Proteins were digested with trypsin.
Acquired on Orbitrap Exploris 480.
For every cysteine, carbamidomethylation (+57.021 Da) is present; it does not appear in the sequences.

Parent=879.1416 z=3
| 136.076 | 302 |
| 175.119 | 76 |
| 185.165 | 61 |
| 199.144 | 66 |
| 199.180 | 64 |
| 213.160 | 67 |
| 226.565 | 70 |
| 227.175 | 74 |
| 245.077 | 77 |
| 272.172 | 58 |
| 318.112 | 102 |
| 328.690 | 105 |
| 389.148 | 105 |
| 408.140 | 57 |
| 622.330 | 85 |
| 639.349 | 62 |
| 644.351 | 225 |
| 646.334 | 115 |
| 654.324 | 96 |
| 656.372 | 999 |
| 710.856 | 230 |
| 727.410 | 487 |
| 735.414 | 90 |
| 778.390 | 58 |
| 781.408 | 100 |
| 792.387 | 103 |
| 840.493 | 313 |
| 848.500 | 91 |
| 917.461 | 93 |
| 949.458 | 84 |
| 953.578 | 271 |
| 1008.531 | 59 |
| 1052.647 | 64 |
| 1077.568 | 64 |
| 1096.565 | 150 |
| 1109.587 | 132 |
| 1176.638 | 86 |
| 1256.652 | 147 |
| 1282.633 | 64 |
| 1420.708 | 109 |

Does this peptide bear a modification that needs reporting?
The answer is no.

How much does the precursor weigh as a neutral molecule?
First m/z − 1.00728, then × 3: 2634.403 Da.

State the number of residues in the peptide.
Length: 24 residues.

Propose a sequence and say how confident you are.
IGSQHVLIDNVDEYVLLAPPSLSR (confidence 99%)

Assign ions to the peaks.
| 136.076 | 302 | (immonium Y)
| 175.119 | 76 | (y1+)
| 185.165 | 61 | (int VL-CO)
| 199.144 | 66 | (unassigned)
| 199.180 | 64 | (int LI-CO)
| 213.160 | 67 | (int VL)
| 226.565 | 70 | (unassigned)
| 227.175 | 74 | (int LI)
| 245.077 | 77 | (int DE)
| 272.172 | 58 | (unassigned)
| 318.112 | 102 | (unassigned)
| 328.690 | 105 | (y6++)
| 389.148 | 105 | (unassigned)
| 408.140 | 57 | (int DEY)
| 622.330 | 85 | (b6+)
| 639.349 | 62 | (y6-NH3+)
| 644.351 | 225 | (unassigned)
| 646.334 | 115 | (b12++)
| 654.324 | 96 | (unassigned)
| 656.372 | 999 | (y6+)
| 710.856 | 230 | (b13++)
| 727.410 | 487 | (y7+)
| 735.414 | 90 | (b7+)
| 778.390 | 58 | (unassigned)
| 781.408 | 100 | (unassigned)
| 792.387 | 103 | (b14++)
| 840.493 | 313 | (y8+)
| 848.500 | 91 | (b8+)
| 917.461 | 93 | (unassigned)
| 949.458 | 84 | (unassigned)
| 953.578 | 271 | (y9+)
| 1008.531 | 59 | (unassigned)
| 1052.647 | 64 | (y10+)
| 1077.568 | 64 | (b10+)
| 1096.565 | 150 | (unassigned)
| 1109.587 | 132 | (unassigned)
| 1176.638 | 86 | (b11+)
| 1256.652 | 147 | (unassigned)
| 1282.633 | 64 | (unassigned)
| 1420.708 | 109 | (b13+)

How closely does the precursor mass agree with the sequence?
With a calculated m/z of 879.1412, the error comes to +0.5 ppm.

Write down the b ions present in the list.
b6, b7, b8, b10, b11, b12, b13 and b14.

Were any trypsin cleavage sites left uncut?
There are none.